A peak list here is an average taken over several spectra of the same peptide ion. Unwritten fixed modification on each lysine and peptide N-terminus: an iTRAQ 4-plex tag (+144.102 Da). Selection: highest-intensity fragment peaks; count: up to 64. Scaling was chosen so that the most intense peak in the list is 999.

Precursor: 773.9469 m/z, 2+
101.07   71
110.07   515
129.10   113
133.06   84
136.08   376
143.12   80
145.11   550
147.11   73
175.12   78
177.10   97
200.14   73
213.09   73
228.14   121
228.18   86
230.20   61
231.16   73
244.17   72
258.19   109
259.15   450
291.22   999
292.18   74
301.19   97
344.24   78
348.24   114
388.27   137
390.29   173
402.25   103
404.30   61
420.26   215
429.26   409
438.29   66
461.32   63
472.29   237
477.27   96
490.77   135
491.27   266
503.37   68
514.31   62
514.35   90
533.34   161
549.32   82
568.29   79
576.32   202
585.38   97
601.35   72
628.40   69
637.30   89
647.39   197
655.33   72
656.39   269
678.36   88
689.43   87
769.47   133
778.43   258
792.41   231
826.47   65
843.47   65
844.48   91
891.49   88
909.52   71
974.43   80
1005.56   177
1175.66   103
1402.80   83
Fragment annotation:
  291.22 y1
  420.26 y2
  533.34 y3
  647.39 y4
  778.43 y5
  1005.56 y7
  1175.66 y9
  259.15 b1
  429.26 b3
  656.39 b5
  769.47 b6
  402.25 y2-H2O
  231.16 a1
  344.24 a2
  628.40 a5
  145.11 intact tag
Putative peptide: NLGINIMNLEK, probability 99%
Molecular formula: C62[13C]6H119N17[15N]2O19S
Calculated monoisotopic mass: 1545.8792 Da
Residues whose order the peaks leave open: none

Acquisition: Derived from Plasmodium falciparum. Dissociation method: HCD.